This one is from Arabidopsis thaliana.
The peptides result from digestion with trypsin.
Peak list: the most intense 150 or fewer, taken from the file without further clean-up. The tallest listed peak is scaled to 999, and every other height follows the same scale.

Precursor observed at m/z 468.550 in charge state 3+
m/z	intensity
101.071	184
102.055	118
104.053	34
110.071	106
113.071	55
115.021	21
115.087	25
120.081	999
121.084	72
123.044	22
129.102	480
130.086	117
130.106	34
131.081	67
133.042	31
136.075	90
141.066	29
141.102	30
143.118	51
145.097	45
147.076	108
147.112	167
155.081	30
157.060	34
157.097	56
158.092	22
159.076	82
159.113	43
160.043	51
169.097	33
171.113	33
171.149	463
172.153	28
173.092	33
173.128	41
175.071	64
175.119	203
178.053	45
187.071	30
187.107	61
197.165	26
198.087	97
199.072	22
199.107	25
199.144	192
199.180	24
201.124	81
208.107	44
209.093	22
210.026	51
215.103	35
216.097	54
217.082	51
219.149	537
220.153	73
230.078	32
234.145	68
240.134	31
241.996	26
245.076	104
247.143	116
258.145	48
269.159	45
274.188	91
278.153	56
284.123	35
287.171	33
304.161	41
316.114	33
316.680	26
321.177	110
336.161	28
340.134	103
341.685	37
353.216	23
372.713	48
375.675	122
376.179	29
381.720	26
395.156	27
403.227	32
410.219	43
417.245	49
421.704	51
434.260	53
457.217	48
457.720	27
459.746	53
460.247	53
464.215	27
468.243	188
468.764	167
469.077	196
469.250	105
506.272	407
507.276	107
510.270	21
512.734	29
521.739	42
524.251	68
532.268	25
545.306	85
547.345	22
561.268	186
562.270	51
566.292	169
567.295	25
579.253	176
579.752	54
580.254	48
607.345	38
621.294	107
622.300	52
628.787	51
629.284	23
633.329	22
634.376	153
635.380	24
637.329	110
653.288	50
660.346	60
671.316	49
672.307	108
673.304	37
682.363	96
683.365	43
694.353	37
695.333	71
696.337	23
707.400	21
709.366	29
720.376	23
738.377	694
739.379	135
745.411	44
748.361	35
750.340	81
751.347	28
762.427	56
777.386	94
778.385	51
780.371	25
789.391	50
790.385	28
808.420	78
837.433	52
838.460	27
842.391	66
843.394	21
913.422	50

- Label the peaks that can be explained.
  175.119 is y1 +R, 304.161 is y2 +E, 417.245 is y3 +I, 545.306 is y4 +Q, 682.363 is y5 +H, 341.685 is y5²⁺, 842.391 is y6 +C(cam), 421.704 is y6²⁺, 913.422 is y7 +A, 457.217 is y7²⁺, 521.739 is y8²⁺ +E, 579.253 is y9²⁺ +D, 628.787 is y10²⁺ +V, 247.143 is b2 +FV, 158.092 is y1-NH3, 512.734 is y8-H2O²⁺, 219.149 is a2, 316.114 is int(DEA), 101.071 is imm(Q), 102.055 is imm(E), 110.071 is imm(H), 120.081 is imm(F), 133.042 is imm(C(cam)), 121.084 is imm(F) isotope, 220.153 is a2 isotope, 457.720 is y7²⁺ isotope, 579.752 is y9²⁺ isotope, 580.254 is y9²⁺ 2nd isotope, 629.284 is y10²⁺ isotope, 683.365 is y5 isotope, 843.394 is y6 isotope

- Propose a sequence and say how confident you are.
  FVDEAC(cam)HQIER, firm

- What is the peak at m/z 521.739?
  The m/z 521.739 peak is y8²⁺, meaning the last 8 residues (EACHQIER), charge 2+.

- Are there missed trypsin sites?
  Count: 0.

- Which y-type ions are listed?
  y1, y2, y3, y4, y5, y6, y7, y8, y9 and y10.